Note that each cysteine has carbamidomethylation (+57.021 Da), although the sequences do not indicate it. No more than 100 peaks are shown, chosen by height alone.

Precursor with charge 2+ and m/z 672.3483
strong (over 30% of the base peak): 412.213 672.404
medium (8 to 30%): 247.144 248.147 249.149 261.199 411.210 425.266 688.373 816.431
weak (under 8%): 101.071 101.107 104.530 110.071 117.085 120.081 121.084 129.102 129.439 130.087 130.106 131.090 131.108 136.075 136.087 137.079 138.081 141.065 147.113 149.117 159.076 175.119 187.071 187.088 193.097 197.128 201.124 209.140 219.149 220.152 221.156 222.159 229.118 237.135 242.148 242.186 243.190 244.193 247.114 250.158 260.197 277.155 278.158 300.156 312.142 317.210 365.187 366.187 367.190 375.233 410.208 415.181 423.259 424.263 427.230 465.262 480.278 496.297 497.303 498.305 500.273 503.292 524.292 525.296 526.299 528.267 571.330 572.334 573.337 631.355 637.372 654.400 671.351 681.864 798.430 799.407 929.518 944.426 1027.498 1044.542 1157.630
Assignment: GEIDIQGQQSLR
ID confidence: 0.99
PTMs: none
Formula: C55H94N18O21
Monoisotopic mass: 1342.6841 Da
Mass error: -1.5 ppm
Explained intensity: 13%
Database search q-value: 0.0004
Order taken from the database: G1-E2, S10-L11
Ions assigned:
imm Q	101.071
a2	159.076
y1	175.119
b2	187.071
b3	300.156
y3	375.233
b4	415.181
y8^2	465.262
a5	500.273
y4	503.292
b5	528.267
y5	631.355
y6	688.373
y7-NH3	799.407
y7	816.431
y8	929.518
y9	1044.542
y10	1157.630

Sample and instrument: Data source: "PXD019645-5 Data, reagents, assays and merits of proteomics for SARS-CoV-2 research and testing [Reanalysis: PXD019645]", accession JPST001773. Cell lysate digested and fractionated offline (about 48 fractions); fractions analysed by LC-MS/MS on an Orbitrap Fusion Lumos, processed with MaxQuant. The digest was prepared with trypsin. Acquired on Orbitrap Fusion Lumos.